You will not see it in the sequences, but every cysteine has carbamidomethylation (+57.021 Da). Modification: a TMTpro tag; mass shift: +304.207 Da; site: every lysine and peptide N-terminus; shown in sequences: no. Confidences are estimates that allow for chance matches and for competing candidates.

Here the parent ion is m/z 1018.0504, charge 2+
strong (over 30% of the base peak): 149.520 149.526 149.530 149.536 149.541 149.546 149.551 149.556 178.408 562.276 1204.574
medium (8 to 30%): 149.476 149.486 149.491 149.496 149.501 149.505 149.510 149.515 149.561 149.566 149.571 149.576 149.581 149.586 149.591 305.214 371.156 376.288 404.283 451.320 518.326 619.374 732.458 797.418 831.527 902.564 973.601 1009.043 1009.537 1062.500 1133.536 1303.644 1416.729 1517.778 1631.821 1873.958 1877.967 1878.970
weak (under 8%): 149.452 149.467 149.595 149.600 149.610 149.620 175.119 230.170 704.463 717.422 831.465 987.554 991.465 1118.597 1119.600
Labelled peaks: y1+ at 175.119; y4+ at 562.276; y8+ at 991.465; y9+ at 1062.500; y10+ at 1133.536; y11+ at 1204.574; y12+ at 1303.644; y13+ at 1416.729; y14+ at 1517.778; y15+ at 1631.821; b1+ at 404.283; b2+ at 518.326; b3+ at 619.374; b4+ at 732.458; b5+ at 831.527; b6+ at 902.564; b7+ at 973.601; a1+ at 376.288; a4+ at 704.463; prec-H2O++ at 1009.043; prec-NH3++ at 1009.537; whole tag at 305.214
First choice: VNTLVAAANSLDNLCR
Assignment confidence: 0.99
Calculated monoisotopic mass: 2034.0853 Da; Precursor mass error: +0.5 ppm; Matched intensity: 32%; Backbone bonds with an ion: 10 of 15; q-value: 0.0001; Protein match: Transformation/transcription domain-associated protein (TRRAP, Q9Y4A5); Protein positions: 3835-3850; Taxon: Homo sapiens; Measured neutral mass: 2034.086 Da; Stretches of unproven order: N9-D12, N13-C15

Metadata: Biological source: Homo sapiens. Proteins were cut into peptides with trypsin. MS2 spectra: HCD, acquired on Orbitrap Fusion Lumos.